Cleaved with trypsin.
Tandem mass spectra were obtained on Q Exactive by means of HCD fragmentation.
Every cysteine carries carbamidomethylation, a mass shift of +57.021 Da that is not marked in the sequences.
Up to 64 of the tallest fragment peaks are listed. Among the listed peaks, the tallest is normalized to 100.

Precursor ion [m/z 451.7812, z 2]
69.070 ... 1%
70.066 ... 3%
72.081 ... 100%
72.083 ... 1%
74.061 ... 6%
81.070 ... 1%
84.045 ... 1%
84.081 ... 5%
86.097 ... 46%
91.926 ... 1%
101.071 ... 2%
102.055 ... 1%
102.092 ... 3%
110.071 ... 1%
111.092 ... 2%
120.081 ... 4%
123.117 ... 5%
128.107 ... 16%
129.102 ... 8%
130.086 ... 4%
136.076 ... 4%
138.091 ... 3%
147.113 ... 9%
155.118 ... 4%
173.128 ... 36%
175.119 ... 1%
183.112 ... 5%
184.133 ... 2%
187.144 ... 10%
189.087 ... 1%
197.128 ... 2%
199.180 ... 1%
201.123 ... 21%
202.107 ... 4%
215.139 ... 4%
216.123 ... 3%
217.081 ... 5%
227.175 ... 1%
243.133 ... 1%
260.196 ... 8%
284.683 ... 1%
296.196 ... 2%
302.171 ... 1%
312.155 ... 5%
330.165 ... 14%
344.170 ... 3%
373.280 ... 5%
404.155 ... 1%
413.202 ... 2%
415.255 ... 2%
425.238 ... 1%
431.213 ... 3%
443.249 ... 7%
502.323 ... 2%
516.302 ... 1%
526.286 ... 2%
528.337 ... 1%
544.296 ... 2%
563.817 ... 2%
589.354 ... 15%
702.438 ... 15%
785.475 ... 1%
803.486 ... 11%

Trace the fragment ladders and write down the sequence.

The precursor at m/z 451.7812 with charge 2+ has a neutral mass of 901.548 Da.

We read the y series from the C-terminus, starting from water plus a proton (19.018):
y1 147.113: +128.095 = K
y2 260.196: +113.083 = L/I
y3 373.280: +113.084 = L/I
y4 502.323: +129.043 = E
y5 589.354: +87.031 = S
y6 702.438: +113.084 = L/I
y7 803.486: +101.048 = T
MH+ - last y ion: 99.07 = V

The matched peptide reads VTISELLK and has a calculated mass of 901.548 Da. Caveat: nothing in these steps tells L from I.

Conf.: high, 99%
Ion assignments:
72.081	imm. V
74.061	imm. T
84.045	imm. E-H2O
84.081	imm. K-NH3
86.097	imm. L/I
102.055	imm. E
129.102	y1-H2O
130.086	y1-NH3
147.113	y1
173.128	a2
183.112	b2-H2O
187.144	internal-TI-CO
189.087	internal-SE-CO
197.128	internal-TI-H2O
199.180	internal-LL-CO
201.123	b2
215.139	internal-TI
217.081	internal-SE
227.175	internal-LL
243.133	internal-EL
260.196	y2
296.196	b3-H2O
302.171	internal-TIS
312.155	internal-ISE-H2O
330.165	internal-ISE
373.280	y3
431.213	internal-TISE
443.249	internal-ISEL
502.323	y4
589.354	y5
702.438	y6
785.475	y7-H2O
803.486	y7